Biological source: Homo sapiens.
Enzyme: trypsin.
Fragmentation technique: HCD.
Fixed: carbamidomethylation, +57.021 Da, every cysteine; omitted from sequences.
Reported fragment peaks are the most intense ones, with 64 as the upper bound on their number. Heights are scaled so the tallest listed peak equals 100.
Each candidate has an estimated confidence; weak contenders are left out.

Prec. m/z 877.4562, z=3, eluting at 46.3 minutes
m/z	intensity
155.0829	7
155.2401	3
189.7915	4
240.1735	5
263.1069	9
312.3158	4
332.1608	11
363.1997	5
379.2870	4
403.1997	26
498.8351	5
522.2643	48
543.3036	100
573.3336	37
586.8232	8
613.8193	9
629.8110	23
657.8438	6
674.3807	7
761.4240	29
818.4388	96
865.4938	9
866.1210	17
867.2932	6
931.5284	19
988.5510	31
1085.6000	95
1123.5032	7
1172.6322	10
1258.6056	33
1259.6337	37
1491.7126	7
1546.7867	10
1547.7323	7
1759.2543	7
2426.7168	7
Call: SGAPPVRSIYDDISSPGLGSTPLTSR
Match confidence: 90%
Next best: none close
Monoisotopic mass: 2629.3348 Da; Precursor error: +4.6 ppm; Backbone bonds with an ion: 11 of 25; Protein: Nucleoporin NUP35 (NUP35, Q8NFH5); Species: Homo sapiens; Precursor neutral mass: 2629.347 Da; Stretches of unproven order: S1-I9, Y10-D12, I13-S14, P22-L23, T24-R26
Ion assignments: 155.0829 int. PG; 363.1997 y3; 543.3036 y11^2; 573.3336 y5; 586.8232 y12^2; 629.8110 b12^2; 674.3807 y6; 761.4240 y7; 818.4388 y8; 865.4938 b9; 931.5284 y9; 988.5510 y10; 1085.6000 y11; 1172.6322 y12; 1258.6056 b12